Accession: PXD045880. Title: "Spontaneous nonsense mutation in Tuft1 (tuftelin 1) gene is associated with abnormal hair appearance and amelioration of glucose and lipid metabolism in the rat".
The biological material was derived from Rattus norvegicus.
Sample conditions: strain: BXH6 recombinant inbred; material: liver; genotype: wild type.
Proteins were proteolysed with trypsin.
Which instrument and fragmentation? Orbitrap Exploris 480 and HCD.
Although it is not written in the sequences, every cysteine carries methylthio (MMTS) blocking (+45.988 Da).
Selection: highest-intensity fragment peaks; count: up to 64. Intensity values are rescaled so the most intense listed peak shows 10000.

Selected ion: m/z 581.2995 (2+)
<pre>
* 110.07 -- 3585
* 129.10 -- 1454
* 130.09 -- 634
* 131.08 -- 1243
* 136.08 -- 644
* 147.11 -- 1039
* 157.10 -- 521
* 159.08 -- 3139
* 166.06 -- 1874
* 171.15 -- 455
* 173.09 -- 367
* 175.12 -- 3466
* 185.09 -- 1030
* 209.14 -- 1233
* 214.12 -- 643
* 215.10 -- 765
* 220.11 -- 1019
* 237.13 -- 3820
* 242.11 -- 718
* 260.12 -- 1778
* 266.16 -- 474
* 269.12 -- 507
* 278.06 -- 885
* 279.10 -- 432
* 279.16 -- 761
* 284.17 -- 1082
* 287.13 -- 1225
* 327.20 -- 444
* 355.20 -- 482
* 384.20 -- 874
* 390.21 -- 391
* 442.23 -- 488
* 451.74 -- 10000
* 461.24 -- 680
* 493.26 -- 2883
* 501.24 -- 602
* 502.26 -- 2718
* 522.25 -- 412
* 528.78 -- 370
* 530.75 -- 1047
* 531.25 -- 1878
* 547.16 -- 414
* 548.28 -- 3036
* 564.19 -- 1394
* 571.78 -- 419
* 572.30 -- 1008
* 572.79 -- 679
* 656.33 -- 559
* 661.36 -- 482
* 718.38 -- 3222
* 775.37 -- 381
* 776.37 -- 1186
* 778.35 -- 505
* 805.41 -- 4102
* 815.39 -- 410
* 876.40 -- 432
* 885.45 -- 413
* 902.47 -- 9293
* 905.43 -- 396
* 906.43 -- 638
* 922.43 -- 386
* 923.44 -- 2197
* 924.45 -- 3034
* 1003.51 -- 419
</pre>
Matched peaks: {"451.74": "y9++", "902.47": "y9+", "805.41": "y8+", "175.12": "y1+", "718.38": "y7+", "159.08": "b2+", "548.28": "y5+", "493.26": "y10-H2O++", "502.26": "y10++", "531.25": "y5-NH3+", "260.12": "b3+", "131.08": "a2+", "287.13": "internal ASQ", "185.09": "internal PS", "242.11": "b3-H2O+", "461.24": "y4+", "157.10": "internal PS-CO", "269.12": "internal ASQ-H2O", "442.23": "internal PSGLS", "355.20": "internal PSGL", "661.36": "y6+", "1003.51": "y10+", "885.45": "y9-NH3+", "390.21": "y3+", "528.78": "y11-H2O++", "173.09": "internal AT"}
Ranking:
1) SATPSGLSASQR (prob. 0.99)
PTMs: none | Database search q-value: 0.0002